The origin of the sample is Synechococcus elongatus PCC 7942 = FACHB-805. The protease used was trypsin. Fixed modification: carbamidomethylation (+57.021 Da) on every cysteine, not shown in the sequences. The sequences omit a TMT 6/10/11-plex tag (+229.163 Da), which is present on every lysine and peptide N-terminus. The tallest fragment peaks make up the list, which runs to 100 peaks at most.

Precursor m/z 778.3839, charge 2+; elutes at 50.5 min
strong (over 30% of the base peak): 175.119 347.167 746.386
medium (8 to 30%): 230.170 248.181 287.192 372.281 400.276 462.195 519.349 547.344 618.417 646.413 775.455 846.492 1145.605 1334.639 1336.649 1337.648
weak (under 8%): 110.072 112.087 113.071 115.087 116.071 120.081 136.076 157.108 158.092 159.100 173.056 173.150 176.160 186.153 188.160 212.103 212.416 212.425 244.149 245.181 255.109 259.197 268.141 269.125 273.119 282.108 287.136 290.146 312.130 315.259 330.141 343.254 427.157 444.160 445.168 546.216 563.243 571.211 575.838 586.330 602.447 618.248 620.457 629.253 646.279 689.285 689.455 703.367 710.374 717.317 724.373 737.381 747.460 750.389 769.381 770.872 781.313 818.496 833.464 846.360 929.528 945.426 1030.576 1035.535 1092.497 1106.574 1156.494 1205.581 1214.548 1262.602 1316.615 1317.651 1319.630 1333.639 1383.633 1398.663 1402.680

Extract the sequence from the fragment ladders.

Charge 2+ and m/z 778.3839 put the neutral mass of the precursor at 1554.753 Da.

y ladder from the C-terminus, baseline water + proton = 19.018:
y1 175.119: +156.101 = R
y2 290.146: +115.027 = D
y3 347.167: +57.021 = G
y4 462.195: +115.028 = D
y5 563.243: +101.048 = T
y7 781.313: +218.070 = a gap that could be A + M(+15.99), or M + S
y? 1156.494: +375.181 = an unresolved gap
Taking the last y ion from MH+ leaves 399.27 = a gap that could be A + V, or G + L/I, after taking off the terminal +229.16

With a proton (1.007) as the starting point, the b ladder from the N-terminus reads:
b1 287.192: +286.185 = G with the terminal +229.16
b2 400.276: +113.084 = L/I
b3 547.344: +147.068 = F
b4 646.413: +99.069 = V
b5 775.455: +129.042 = E
b6 846.492: +71.037 = A

Given the precursor mass, the b ion at 846.492 and the y ion at 563.243 break bonds that are 147.03 apart: M(+15.99)

So the match is GLFVEAM(ox)TDGDR, and its mass works out to 1554.755 Da. The masses do not tell L from I, so that choice is not read from the ladders.

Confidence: 99%
Annotated peaks: 112.09 (imm(R-NH3)) | 120.08 (imm(F)) | 157.11 (y1-H2O) | 158.09 (y1-NH3) | 173.06 (int DG) | 175.12 (y1) | 230.17 (intact tag) | 259.20 (a1) | 273.12 (y2-NH3) | 287.19 (b1) | 290.15 (y2) | 330.14 (y3-NH3) | 347.17 (y3) | 372.28 (a2) | 400.28 (b2) | 445.17 (y4-NH3) | 462.20 (y4) | 519.35 (a3) | 546.22 (y5-NH3) | 547.34 (b3) | 563.24 (y5) | 618.42 (a4) | 646.28 (y6-CH4SO) | 646.41 (b4) | 717.32 (y7-CH4SO) | 746.39 (parent-CH4SO++) | 747.46 (a5) | 769.38 (parent-H2O++) | 775.46 (b5) | 781.31 (y7) | 818.50 (a6) | 846.36 (y8-CH4SO) | 846.49 (b6) | 929.53 (b7-CH4SO) | 945.43 (y9-CH4SO) | 1030.58 (b8-CH4SO) | 1092.50 (y10-CH4SO) | 1145.61 (b9-CH4SO) | 1156.49 (y10) | 1205.58 (y11-CH4SO) | 1317.65 (b11-CH4SO)